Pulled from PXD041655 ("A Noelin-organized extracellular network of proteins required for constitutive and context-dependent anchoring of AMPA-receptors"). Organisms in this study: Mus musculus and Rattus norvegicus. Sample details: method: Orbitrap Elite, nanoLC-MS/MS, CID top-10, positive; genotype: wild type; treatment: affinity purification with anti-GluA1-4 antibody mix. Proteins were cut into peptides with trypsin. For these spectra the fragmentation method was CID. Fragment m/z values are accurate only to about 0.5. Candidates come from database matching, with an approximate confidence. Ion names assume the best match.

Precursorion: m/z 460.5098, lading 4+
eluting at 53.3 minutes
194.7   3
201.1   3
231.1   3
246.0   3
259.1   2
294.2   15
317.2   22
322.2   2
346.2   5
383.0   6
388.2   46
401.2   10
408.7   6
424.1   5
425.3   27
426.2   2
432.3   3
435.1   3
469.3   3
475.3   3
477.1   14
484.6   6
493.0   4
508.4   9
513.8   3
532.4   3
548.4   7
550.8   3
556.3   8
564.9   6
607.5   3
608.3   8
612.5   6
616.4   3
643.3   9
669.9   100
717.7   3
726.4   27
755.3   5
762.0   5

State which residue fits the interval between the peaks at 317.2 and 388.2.
The difference is 71.0, which corresponds to alanine (A), residue mass 71.0.

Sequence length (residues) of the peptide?
It has 17 residues.

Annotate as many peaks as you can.
317.2 is y3 +AAR | 388.2 is y4 +A | 616.4 is y6 +DL | 612.5 is b11++ | 669.9 is b12++ +D | 762.0 is b14++ +LA | 508.4 is b14+++ | 477.1 is y9-H2O++ or y9-NH3++ | 726.4 is b13++ or y7-H2O

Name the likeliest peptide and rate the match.
* LPHISSHPLLQDLAAAR (99%)

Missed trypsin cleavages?
No, none.

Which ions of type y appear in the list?
y3, y4 and y6.

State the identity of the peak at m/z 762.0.
That peak, m/z 762.0, is b14++: the first 14 residues (LPHISSHPLLQDLA), charge 2+.